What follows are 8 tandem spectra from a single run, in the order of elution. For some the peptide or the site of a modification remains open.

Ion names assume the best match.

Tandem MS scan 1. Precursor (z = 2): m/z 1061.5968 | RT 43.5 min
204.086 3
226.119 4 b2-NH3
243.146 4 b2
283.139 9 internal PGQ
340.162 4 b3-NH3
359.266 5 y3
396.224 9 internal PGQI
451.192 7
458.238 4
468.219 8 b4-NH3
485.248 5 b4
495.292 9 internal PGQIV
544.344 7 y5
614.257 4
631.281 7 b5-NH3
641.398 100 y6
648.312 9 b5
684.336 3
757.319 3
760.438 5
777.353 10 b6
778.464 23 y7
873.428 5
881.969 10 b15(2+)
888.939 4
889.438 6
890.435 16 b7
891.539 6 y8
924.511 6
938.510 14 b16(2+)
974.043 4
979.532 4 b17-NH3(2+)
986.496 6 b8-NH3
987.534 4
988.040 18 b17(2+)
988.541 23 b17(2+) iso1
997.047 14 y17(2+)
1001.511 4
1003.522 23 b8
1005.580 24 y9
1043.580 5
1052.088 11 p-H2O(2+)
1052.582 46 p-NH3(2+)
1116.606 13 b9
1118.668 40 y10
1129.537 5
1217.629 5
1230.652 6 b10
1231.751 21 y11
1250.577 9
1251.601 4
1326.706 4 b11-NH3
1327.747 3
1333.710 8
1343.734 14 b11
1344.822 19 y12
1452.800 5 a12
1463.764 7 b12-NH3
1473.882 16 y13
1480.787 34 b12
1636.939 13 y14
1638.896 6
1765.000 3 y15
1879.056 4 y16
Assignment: KNNQYELILNIHPGQIVK picked at isotope +1
How sure: very high, 99%
Stretches of unproven order: G14-Q15

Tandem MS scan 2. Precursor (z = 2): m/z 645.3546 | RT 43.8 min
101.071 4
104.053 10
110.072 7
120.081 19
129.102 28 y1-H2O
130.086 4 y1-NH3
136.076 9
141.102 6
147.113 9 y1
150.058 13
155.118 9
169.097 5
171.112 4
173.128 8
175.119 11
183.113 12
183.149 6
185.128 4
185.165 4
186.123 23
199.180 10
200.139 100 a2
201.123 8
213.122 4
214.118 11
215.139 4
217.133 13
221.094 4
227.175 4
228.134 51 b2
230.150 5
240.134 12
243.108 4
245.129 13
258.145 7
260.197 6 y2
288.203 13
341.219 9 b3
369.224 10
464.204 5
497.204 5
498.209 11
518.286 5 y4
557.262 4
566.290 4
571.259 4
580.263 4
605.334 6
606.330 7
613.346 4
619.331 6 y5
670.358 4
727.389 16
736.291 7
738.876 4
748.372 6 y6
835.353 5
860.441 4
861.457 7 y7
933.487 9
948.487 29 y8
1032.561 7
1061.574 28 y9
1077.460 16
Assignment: NIISLETEEIK picked at isotope +1
How sure: very high, 99%
Stretches of unproven order: N1-I2

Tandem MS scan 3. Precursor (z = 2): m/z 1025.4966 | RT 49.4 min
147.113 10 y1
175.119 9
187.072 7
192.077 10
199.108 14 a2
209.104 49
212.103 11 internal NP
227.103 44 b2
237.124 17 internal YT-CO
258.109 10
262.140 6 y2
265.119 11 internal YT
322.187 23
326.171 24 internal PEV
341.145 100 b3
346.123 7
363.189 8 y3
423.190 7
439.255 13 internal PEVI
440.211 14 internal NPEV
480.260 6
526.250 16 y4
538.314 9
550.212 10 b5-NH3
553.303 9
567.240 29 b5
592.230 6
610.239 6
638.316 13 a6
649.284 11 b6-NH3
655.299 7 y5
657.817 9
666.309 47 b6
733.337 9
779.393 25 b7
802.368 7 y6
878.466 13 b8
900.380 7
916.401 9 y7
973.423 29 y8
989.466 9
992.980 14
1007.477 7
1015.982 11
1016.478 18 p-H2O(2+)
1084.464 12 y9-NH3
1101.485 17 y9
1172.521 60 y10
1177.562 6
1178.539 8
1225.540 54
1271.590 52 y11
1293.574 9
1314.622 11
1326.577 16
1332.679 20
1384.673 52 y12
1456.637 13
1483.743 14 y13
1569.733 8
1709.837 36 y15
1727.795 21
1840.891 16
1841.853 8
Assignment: PENPEVIVAQGNFEYTDK
How sure: very high, 99%
Stretches of unproven order: P1-E2, P4-E5

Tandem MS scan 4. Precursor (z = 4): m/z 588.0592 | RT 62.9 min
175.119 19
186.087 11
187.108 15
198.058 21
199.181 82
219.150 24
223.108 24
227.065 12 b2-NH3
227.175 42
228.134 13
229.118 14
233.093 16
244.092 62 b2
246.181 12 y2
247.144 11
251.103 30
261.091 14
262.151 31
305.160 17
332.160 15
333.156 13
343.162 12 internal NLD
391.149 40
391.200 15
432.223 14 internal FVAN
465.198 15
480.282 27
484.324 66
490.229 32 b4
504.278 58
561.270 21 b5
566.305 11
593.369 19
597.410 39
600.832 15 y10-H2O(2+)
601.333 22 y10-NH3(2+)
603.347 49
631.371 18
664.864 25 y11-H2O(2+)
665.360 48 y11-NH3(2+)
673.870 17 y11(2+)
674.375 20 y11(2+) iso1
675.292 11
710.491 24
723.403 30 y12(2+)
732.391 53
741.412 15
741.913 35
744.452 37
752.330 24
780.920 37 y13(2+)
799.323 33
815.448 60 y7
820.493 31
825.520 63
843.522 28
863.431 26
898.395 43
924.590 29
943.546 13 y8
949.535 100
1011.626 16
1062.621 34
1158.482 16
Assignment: DQFVANLDVQQFKPEEITVK picked at isotope +1
How sure: high, 90%
Stretches of unproven order: D1-Q2, F3-V4, N6-L7, Q10-F12, P14-T18, V19-K20

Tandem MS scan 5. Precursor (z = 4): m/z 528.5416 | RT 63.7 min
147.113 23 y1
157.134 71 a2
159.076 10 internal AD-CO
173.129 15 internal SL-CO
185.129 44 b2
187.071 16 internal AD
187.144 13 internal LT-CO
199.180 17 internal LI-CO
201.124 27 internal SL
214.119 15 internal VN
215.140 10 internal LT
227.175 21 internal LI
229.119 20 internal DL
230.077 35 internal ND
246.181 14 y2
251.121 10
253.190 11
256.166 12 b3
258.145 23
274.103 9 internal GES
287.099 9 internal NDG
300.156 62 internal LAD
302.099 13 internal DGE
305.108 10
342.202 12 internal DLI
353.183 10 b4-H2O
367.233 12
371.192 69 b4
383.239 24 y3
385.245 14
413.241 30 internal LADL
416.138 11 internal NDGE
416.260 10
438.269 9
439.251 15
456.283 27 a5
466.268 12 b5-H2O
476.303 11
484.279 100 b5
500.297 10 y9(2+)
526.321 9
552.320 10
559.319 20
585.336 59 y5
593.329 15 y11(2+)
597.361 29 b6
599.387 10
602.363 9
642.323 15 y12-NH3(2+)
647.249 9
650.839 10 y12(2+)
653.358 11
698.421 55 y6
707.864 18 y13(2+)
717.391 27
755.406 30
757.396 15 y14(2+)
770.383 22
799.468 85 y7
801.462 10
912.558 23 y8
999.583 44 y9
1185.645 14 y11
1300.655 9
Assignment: ALADLIVNDGESLTLTTHVK picked at isotope +1
How sure: very high, 99%
Stretches of unproven order: A1-L2, G10-E11

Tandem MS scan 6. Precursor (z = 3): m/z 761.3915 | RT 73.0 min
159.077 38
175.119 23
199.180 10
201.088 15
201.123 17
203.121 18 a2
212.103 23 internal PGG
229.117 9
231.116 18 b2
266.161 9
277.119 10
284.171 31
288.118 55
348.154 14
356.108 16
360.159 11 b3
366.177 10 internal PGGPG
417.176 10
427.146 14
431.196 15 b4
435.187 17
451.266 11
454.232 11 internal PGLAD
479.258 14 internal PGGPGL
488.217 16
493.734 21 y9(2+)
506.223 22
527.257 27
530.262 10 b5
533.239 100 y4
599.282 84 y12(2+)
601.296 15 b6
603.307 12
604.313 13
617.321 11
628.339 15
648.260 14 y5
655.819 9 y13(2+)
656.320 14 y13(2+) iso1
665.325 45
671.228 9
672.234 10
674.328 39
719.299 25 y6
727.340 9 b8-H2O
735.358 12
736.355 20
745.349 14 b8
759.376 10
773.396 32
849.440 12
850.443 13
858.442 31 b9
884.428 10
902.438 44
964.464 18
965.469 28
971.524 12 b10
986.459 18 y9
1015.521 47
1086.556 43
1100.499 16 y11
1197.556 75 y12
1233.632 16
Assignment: VMEAVASGLLLPGGPGLADPC[+57.0215]EK picked at isotope +1
How sure: very high, 99%
Stretches of unproven order: V1-M2, S7-G8, P15-L17, P20-K23

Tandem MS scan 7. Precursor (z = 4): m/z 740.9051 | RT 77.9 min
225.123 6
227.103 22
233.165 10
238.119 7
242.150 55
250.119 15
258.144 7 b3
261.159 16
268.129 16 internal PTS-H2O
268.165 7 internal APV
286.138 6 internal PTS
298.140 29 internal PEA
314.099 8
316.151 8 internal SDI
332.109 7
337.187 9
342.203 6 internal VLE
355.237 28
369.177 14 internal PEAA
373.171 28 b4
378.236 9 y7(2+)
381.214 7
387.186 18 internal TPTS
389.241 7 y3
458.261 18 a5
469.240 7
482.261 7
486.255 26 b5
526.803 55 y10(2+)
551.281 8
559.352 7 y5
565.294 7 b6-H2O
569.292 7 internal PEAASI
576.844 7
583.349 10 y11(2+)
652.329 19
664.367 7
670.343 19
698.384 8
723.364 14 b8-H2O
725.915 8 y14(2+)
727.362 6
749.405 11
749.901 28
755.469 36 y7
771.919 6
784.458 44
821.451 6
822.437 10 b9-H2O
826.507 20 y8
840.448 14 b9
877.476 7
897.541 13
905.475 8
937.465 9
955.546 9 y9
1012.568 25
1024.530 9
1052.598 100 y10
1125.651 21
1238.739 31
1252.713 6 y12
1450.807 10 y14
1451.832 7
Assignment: AVSDIPASVPEAASITPTSLPEAPVAVLEK picked at isotope +1
How sure: high, 90%
Stretches of unproven order: A1-S3, P6-V9, P10-T16, P17-T18, P24-V25, A26-V27, L28-K30

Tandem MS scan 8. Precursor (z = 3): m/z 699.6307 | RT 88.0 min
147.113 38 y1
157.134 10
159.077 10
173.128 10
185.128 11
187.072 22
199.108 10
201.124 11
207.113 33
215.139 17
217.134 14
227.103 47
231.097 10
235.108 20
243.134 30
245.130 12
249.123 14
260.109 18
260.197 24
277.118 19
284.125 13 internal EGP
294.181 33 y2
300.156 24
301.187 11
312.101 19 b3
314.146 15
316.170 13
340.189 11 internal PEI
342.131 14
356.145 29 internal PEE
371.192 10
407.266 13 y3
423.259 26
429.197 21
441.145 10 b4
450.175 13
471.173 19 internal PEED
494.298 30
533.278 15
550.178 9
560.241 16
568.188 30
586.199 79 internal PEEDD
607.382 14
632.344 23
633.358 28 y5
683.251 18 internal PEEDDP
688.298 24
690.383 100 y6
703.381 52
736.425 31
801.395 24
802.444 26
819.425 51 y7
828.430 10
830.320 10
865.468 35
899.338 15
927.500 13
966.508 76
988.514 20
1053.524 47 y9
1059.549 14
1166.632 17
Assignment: C[+39.9949]APEEDDPFSFEGPEIFK
How sure: moderate, 70%

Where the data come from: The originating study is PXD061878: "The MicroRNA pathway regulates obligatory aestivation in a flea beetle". The origin of the sample is Psylliodes chrysocephalus. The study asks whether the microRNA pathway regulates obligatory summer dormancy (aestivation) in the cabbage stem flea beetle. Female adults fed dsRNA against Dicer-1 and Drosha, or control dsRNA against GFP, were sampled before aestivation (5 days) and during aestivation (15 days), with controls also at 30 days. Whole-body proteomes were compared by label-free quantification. Experimental condition: material: whole body, adult females (pool of 4). Digested with trypsin. Run on Q Exactive, fragmented with HCD.